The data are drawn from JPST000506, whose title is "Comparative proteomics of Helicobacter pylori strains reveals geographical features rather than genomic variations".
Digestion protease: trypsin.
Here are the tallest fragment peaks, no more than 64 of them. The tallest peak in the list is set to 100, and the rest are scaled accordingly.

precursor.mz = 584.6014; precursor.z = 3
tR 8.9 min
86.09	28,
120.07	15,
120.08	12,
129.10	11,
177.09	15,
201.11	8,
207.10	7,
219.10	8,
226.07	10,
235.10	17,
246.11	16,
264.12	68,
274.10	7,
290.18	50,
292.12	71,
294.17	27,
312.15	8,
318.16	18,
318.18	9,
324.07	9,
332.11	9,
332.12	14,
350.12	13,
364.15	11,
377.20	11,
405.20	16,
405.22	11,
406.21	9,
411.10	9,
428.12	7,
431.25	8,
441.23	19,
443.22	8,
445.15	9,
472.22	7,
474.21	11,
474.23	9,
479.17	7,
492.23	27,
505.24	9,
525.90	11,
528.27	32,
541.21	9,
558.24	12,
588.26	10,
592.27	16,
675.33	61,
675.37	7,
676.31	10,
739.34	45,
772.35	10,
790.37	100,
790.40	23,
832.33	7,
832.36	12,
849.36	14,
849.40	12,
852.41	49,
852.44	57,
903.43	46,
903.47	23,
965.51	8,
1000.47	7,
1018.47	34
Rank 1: (+57.02)-SFLSNQDLDFSFFK, moderate
Observed mass: 1750.782 Da
Identified fragments:
y6: 790.37
b2: 292.12
a2: 264.12
y5: 675.33
y8: 1018.47
y4: 528.27
imm. L/I: 86.09
y2: 294.17
b4: 492.23
y7: 903.47
y3: 441.23
internal DFS-H2O: 332.12
b7: 849.36
internal DFS: 350.12
imm. F: 120.08
b3: 405.22
a3: 377.20
b5-H2O: 588.26
y6-H2O: 772.35
internal SNQD: 445.15
b4-H2O: 474.23
y7-H2O^2: 443.22
b2-H2O: 274.10
b7-NH3: 832.33
y8-H2O: 1000.47